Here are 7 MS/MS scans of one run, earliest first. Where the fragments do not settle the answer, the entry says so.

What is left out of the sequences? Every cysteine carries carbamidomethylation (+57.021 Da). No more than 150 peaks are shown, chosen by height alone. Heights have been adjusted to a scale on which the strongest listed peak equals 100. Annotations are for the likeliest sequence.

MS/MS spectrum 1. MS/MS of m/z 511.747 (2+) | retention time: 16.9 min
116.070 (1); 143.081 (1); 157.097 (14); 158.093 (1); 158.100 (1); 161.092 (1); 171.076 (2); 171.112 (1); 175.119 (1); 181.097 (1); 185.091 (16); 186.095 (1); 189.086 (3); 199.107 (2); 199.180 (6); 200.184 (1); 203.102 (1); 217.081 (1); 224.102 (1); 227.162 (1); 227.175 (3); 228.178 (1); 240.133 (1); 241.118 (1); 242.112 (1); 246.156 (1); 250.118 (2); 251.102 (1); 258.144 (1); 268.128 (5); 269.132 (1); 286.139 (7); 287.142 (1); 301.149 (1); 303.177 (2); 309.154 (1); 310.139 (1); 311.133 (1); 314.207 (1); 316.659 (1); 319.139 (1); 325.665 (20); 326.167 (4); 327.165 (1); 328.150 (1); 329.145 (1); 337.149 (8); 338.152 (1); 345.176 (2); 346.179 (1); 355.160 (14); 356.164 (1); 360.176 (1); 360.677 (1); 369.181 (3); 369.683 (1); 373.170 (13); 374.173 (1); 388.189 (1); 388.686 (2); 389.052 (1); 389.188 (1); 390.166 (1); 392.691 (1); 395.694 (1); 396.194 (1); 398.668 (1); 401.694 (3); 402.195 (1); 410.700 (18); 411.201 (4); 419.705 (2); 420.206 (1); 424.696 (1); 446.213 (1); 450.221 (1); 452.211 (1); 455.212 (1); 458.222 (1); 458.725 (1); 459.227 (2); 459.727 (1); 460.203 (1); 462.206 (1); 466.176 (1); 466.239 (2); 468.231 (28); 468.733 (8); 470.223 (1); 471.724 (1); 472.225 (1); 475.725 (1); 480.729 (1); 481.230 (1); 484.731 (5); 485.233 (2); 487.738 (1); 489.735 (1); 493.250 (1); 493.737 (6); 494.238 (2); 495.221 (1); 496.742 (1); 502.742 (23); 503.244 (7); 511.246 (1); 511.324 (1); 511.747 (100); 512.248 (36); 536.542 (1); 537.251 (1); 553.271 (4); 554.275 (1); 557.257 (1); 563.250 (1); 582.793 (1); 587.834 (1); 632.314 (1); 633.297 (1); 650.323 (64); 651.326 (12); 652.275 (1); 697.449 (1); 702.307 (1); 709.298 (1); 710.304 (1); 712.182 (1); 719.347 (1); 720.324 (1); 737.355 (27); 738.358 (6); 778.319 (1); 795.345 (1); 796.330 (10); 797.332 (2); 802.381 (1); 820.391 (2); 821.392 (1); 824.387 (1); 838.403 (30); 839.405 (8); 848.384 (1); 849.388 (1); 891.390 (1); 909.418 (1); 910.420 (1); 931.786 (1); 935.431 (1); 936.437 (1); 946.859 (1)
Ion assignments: 175.119 is y1 +R, 246.156 is y2 +A, 303.177 is y3 +G, 466.239 is y4 +Y, 553.271 is y5 +S, 650.323 is y6 +P, 325.665 is y6++, 737.355 is y7 +S, 369.181 is y7++, 838.403 is y8 +T, 419.705 is y8++, 468.231 is y9++ +P, 185.091 is b2 +SP, 286.139 is b3 +T, 373.170 is b4 +S, 470.223 is b5 +P, 557.257 is b6 +S, 720.324 is b7 +Y, 158.093 is y1-NH3, 632.314 is y6-H2O, 633.297 is y6-NH3, 316.659 is y6-H2O++, 719.347 is y7-H2O, 360.176 is y7-H2O++, 820.391 is y8-H2O, 410.700 is y8-H2O++, 459.227 is y9-H2O++, 268.128 is b3-H2O, 355.160 is b4-H2O, 452.211 is b5-H2O, 702.307 is b7-H2O, 157.097 is a2, 258.144 is a3, 345.176 is a4, 502.742 is parent-H2O++, 511.747 is parent++, 161.092 is internal TS-CO, 171.076 is internal TS-H2O, 171.112 is internal PT-CO, 181.097 is internal PT-H2O, 189.086 is internal TS, 199.107 is internal PT, 251.102 is internal SY, 158.100 is a2 M+1, 186.095 is b2 M+1, 269.132 is b3-H2O M+1, 287.142 is b3 M+1, 326.167 is y6++ M+1, 346.179 is a4 M+1, 356.164 is b4-H2O M+1, 360.677 is y7-H2O++ M+1, 369.683 is y7++ M+1, 374.173 is b4 M+1, 411.201 is y8-H2O++ M+1, 420.206 is y8++ M+1, 459.727 is y9-H2O++ M+1, 468.733 is y9++ M+1, 503.244 is parent-H2O++ M+1, 512.248 is parent++ M+1, 554.275 is y5 M+1, 651.326 is y6 M+1, 738.358 is y7 M+1, 821.392 is y8-H2O M+1, 839.405 is y8 M+1
Putative peptide: SPTSPSYGAR (99%)

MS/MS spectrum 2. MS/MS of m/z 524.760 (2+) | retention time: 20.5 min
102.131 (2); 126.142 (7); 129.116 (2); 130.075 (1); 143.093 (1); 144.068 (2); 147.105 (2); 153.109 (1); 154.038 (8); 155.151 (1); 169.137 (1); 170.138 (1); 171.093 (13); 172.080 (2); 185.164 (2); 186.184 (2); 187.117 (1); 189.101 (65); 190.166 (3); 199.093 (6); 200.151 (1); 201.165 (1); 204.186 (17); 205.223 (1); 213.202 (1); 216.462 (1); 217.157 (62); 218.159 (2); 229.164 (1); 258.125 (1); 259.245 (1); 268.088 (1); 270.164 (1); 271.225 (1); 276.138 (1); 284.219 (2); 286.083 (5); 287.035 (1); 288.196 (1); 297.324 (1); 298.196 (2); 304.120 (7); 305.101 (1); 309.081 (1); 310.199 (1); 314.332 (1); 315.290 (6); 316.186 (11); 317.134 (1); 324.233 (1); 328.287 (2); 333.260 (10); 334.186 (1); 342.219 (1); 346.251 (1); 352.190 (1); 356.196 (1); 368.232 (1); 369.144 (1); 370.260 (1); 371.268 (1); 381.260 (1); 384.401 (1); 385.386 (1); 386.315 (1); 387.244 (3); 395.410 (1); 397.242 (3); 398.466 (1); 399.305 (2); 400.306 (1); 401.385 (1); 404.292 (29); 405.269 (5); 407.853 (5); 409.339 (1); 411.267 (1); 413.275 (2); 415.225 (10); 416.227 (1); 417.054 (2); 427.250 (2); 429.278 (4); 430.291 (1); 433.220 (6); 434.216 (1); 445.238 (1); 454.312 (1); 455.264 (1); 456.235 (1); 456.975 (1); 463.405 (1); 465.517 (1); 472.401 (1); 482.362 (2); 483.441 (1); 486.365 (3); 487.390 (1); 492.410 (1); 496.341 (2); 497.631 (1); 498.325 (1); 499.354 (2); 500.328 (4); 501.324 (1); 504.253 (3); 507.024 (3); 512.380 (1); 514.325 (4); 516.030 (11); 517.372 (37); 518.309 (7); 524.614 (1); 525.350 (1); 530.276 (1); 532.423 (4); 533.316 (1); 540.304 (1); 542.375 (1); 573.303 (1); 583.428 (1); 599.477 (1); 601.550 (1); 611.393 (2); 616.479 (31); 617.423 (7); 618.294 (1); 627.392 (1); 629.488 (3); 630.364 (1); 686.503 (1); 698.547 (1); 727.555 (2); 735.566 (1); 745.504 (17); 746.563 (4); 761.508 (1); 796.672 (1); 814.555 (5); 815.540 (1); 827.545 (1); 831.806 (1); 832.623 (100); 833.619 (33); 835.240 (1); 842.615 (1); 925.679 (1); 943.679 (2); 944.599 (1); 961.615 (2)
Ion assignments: 304.120 is b3 +SES
Putative peptide: SESEVIAEGK (60%)

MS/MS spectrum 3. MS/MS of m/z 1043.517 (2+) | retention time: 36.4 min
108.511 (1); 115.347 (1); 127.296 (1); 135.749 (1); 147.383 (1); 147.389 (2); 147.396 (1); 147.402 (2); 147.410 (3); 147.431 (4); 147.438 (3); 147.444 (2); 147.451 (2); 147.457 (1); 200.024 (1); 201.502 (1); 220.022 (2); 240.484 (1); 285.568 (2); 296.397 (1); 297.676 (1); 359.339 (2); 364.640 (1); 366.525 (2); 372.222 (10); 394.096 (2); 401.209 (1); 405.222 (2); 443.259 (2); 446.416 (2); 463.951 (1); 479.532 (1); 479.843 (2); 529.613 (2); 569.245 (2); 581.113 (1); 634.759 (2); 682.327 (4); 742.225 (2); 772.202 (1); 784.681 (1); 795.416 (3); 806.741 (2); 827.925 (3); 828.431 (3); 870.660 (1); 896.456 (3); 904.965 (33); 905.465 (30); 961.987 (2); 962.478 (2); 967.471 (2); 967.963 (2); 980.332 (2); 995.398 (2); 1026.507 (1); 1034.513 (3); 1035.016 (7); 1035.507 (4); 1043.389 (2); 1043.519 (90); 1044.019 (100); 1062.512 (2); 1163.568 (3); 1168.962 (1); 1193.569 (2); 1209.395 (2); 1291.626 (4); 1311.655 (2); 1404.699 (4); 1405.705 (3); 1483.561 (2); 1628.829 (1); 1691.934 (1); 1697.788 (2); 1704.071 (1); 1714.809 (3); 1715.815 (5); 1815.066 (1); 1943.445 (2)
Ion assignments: 372.222 is y3 +PQK, 443.259 is y4 +A, 1062.512 is y9, 1163.568 is y10 +T, 1291.626 is y11 +Q, 1404.699 is y12 +L, 827.925 is y14++ +HL, 904.965 is y16++ +PG, 961.987 is y17++ +N, 569.245 is b5, 682.327 is b6 +L, 795.416 is b7 +L, 1714.809 is b15, 896.456 is y16-NH3++, 1697.788 is b15-NH3, 1034.513 is parent-H2O++, 1035.016 is parent-NH3++, 1043.519 is parent++, 405.222 is internal PGHL, 828.431 is y14++ M+1, 905.465 is y16++ M+1, 1044.019 is parent++ M+1, 1405.705 is y12 M+1, 1715.815 is b15 M+1
Putative peptide: YNPGHLLQTNEQFTAPQK (99%)

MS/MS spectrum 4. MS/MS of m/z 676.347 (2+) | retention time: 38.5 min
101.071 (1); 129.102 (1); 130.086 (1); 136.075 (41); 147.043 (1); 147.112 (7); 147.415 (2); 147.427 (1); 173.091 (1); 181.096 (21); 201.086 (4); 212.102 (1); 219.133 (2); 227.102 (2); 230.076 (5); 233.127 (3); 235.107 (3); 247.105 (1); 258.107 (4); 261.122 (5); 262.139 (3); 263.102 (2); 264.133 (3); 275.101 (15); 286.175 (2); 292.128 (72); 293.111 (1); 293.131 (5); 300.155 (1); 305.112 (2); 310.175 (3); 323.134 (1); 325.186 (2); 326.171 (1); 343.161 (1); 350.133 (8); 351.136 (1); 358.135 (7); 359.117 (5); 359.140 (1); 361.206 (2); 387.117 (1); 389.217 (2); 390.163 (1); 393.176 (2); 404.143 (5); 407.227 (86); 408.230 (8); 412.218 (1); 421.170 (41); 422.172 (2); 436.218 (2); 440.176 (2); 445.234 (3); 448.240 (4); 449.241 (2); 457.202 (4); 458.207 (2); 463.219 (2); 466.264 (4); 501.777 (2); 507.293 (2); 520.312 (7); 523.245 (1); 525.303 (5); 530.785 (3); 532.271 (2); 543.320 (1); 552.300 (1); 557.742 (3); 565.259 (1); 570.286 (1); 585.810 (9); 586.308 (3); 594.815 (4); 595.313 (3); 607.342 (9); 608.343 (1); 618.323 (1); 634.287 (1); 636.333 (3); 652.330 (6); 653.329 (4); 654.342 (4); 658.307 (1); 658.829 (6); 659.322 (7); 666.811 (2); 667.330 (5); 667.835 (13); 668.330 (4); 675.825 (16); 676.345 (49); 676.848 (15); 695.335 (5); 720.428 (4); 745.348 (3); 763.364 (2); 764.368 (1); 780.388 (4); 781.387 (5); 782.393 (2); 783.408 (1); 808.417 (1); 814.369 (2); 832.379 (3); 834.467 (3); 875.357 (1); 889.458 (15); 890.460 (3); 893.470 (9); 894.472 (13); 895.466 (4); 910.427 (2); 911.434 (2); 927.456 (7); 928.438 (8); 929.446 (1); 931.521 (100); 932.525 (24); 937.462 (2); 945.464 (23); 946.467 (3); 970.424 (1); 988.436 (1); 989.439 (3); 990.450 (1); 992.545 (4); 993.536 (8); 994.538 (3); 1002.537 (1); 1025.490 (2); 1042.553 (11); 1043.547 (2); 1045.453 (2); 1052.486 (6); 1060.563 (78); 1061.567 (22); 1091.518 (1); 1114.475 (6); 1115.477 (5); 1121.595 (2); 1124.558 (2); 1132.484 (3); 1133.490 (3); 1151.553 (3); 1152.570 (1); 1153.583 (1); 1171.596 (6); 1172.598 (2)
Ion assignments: 147.112 is y1 +K, 310.175 is y2 +Y, 407.227 is y3 +P, 520.312 is y4 +I, 607.342 is y5 +S, 720.428 is y6 +L, 834.467 is y7 +N, 931.521 is y8 +P, 466.264 is y8++, 1060.563 is y9 +E, 530.785 is y9++, 594.815 is y10++ +Q, 292.128 is b2 +YQ, 421.170 is b3 +E, 745.348 is b6 +PNL, 832.379 is b7 +S, 945.464 is b8 +I, 129.102 is y1-H2O, 130.086 is y1-NH3, 389.217 is y3-H2O, 1042.553 is y9-H2O, 1171.596 is y10-NH3, 585.810 is y10-H2O++, 275.101 is b2-NH3, 404.143 is b3-NH3, 814.369 is b7-H2O, 927.456 is b8-H2O, 928.438 is b8-NH3, 1025.490 is b9-NH3, 264.133 is a2, 393.176 is a3, 667.835 is parent-NH3++, 676.345 is parent++, 212.102 is internal PN, 227.102 is internal EP, 233.127 is internal PY-CO, 258.107 is internal QE, 261.122 is internal PY, 325.186 is internal PNL, 412.218 is internal PNLS, 525.303 is internal PNLSI, 101.071 is imm Q, 136.075 is imm Y, 293.131 is b2 M+1, 408.230 is y3 M+1, 422.172 is b3 M+1, 586.308 is y10-H2O++ M+1, 595.313 is y10++ M+1, 608.343 is y5 M+1, 668.330 is parent-NH3++ M+1, 676.848 is parent++ M+1, 929.446 is b8-NH3 M+1, 932.525 is y8 M+1, 946.467 is b8 M+1, 1043.547 is y9-H2O M+1, 1061.567 is y9 M+1, 1172.598 is y10-NH3 M+1
Putative peptide: YQEPNLSIPYK (99%)
Likely interfering peptide: NDQVLQGFSVDK (2+), giving 230.076 is b2, 262.139 is y2, 358.135 is b3, 361.206 is y3, 448.240 is y4, 457.202 is b4, 570.286 is b5, 652.330 is y6, 780.388 is y7, 893.470 is y8

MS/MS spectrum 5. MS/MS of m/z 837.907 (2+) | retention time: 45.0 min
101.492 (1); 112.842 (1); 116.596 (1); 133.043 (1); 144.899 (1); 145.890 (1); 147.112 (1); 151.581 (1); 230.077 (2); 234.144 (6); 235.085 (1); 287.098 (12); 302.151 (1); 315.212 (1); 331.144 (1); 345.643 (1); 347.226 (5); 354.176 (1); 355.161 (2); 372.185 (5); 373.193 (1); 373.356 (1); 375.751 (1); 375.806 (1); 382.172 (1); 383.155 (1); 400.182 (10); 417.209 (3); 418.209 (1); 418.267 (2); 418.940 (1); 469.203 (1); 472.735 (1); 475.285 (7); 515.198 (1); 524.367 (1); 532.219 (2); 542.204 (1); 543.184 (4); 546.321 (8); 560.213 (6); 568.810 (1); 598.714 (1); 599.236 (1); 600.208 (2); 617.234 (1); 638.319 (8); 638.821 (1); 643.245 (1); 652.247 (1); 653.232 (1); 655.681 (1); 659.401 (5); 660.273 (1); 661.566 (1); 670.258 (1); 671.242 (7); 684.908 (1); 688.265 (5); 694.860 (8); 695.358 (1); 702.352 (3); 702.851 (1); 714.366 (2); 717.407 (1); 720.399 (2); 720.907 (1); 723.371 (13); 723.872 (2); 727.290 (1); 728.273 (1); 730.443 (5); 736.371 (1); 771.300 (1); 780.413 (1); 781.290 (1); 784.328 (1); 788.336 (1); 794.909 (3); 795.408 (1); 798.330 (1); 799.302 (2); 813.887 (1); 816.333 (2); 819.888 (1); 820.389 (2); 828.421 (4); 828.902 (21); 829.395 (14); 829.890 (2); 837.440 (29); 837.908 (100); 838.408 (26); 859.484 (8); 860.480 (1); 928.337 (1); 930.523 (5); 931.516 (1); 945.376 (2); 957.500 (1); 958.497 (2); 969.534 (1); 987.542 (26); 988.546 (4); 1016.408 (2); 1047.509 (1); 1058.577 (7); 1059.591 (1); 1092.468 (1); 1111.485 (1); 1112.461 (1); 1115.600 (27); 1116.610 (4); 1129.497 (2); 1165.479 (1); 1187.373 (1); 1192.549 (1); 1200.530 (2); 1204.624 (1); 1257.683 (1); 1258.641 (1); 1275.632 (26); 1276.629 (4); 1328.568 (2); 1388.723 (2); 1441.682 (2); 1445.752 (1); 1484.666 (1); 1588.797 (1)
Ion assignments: 147.112 is y1 +K, 234.144 is y2 +S, 347.226 is y3 +L, 418.267 is y4 +A, 475.285 is y5 +G, 546.321 is y6 +A, 659.401 is y7 +L, 730.443 is y8 +A, 859.484 is y9 +E, 930.523 is y10 +A, 987.542 is y11 +G, 1058.577 is y12 +A, 1115.600 is y13 +G, 1275.632 is y14 +C, 638.319 is y14++, 1388.723 is y15 +L, 694.860 is y15++, 1445.752 is y16 +G, 723.371 is y16++, 230.077 is b2 +DN, 287.098 is b3 +G, 400.182 is b4 +L, 560.213 is b5 +C, 617.234 is b6 +G, 688.265 is b7 +A, 816.333 is b9 +GA, 945.376 is b10 +E, 1016.408 is b11 +A, 1129.497 is b12 +L, 1200.530 is b13 +A, 1328.568 is b15 +GA, 1441.682 is b16 +L, 969.534 is y11-H2O, 714.366 is y16-H2O++, 382.172 is b4-H2O, 383.155 is b4-NH3, 542.204 is b5-H2O, 543.184 is b5-NH3, 600.208 is b6-NH3, 670.258 is b7-H2O, 671.242 is b7-NH3, 727.290 is b8-H2O, 728.273 is b8-NH3, 799.302 is b9-NH3, 928.337 is b10-NH3, 1111.485 is b12-H2O, 1112.461 is b12-NH3, 372.185 is a4, 532.219 is a5, 660.273 is a7, 788.336 is a9, 828.902 is parent-H2O++, 837.908 is parent++, 331.144 is internal GLC, 133.043 is imm C(cam), 638.821 is y14++ M+1, 695.358 is y15++ M+1, 723.872 is y16++ M+1, 838.408 is parent++ M+1, 860.480 is y9 M+1, 988.546 is y11 M+1, 1116.610 is y13 M+1, 1276.629 is y14 M+1
Putative peptide: DNGLCGAGAEALAGALSK (99%)

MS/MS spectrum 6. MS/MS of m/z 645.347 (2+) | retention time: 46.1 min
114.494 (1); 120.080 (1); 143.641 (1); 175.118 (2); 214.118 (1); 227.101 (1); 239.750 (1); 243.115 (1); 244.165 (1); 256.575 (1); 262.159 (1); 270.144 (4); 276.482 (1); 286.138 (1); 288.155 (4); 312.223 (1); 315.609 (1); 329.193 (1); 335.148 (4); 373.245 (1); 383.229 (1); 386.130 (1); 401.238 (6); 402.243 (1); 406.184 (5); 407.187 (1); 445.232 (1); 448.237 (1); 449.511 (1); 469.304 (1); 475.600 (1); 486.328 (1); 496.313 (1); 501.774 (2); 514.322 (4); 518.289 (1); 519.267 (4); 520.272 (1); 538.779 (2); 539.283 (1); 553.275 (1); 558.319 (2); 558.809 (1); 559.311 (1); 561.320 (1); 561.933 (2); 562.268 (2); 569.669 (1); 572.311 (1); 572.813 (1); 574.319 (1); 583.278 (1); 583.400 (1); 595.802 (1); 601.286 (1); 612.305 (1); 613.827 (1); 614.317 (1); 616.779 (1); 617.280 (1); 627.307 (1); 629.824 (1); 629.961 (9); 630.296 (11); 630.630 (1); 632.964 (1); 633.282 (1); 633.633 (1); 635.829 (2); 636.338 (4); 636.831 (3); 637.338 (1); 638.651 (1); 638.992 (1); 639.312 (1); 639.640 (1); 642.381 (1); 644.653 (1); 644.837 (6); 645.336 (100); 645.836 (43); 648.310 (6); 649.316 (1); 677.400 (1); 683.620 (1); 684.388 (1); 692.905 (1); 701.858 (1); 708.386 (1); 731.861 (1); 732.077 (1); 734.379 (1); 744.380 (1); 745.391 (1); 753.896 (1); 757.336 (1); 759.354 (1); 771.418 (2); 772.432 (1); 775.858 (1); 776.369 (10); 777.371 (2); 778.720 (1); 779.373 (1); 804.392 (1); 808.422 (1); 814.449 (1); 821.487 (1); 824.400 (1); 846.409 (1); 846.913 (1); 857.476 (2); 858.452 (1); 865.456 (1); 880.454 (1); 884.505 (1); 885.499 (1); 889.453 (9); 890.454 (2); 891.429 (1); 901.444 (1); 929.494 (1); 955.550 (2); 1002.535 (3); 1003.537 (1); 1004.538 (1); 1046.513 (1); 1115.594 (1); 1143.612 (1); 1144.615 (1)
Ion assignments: 175.118 is y1 +R, 335.148 is y2 +C, 406.184 is y3 +A, 519.267 is y4 +I, 648.310 is y5 +E, 776.369 is y6 +Q, 889.453 is y7 +L, 445.232 is y7++, 1002.535 is y8 +L, 501.774 is y8++, 558.319 is y9++ +L, 288.155 is b3 +SSL, 401.238 is b4 +L, 514.322 is b5 +L, 642.381 is b6 +Q, 771.418 is b7 +E, 884.505 is b8 +I, 955.550 is b9 +A, 630.296 is y5-H2O, 270.144 is b3-H2O, 383.229 is b4-H2O, 496.313 is b5-H2O, 373.245 is a4, 486.328 is a5, 636.338 is parent-H2O++, 636.831 is parent-NH3++, 402.243 is b4 M+1, 407.187 is y3 M+1, 520.272 is y4 M+1, 637.338 is parent-NH3++ M+1, 649.316 is y5 M+1, 777.371 is y6 M+1, 890.454 is y7 M+1, 1003.537 is y8 M+1, 1004.538 is y8 M+2
Putative peptide: SSLLLQEIACR (99%)

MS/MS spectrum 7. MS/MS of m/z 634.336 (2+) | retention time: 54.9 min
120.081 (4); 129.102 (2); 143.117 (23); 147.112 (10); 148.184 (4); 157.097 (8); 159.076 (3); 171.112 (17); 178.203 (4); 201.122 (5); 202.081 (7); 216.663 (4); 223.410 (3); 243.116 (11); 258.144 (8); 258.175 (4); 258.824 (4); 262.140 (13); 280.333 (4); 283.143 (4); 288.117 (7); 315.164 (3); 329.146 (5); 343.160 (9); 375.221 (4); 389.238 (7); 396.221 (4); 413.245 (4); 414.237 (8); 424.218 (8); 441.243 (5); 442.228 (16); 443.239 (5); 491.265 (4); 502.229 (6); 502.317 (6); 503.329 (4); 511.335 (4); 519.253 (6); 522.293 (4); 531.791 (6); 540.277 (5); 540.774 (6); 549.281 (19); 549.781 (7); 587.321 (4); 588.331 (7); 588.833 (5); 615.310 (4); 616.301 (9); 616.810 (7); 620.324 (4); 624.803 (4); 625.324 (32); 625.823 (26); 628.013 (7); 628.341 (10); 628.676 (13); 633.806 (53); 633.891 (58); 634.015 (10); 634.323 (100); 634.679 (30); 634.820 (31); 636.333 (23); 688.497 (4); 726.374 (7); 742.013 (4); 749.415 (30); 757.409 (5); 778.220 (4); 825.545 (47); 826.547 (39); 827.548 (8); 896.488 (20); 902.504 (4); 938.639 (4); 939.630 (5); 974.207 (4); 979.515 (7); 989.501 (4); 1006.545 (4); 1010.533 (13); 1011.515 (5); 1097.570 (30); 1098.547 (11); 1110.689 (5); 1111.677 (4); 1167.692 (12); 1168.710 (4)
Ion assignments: 147.112 is y1 +K, 262.140 is y2 +D, 375.221 is y3 +I, 522.293 is y4 +F, 636.333 is y5 +N, 749.415 is y6 +I, 896.488 is y7 +F, 1010.533 is y8 +N, 1097.570 is y9 +S, 549.281 is y9++, 171.112 is b2 +GL, 258.144 is b3 +S, 519.253 is b5 +NF, 1006.545 is b9, 129.102 is y1-H2O, 540.277 is y9-H2O++, 540.774 is y9-NH3++, 502.229 is b5-NH3, 615.310 is b6-NH3, 989.501 is b9-NH3, 143.117 is a2, 625.324 is parent-H2O++, 201.122 is internal LS, 202.081 is internal SN, 315.164 is internal LSN, 120.081 is imm F, 549.781 is y9++ M+1, 625.823 is parent-H2O++ M+1
Putative peptide: GLSNFINFIDK (99%)

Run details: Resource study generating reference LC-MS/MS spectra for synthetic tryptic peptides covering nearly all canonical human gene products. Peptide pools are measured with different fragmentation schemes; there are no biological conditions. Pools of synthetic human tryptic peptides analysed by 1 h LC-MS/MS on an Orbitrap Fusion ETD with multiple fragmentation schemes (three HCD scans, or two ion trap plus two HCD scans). Recorded for this sample: run type: standard. Ions fragmented via HCD. No biological sample was used; the peptides were synthesised.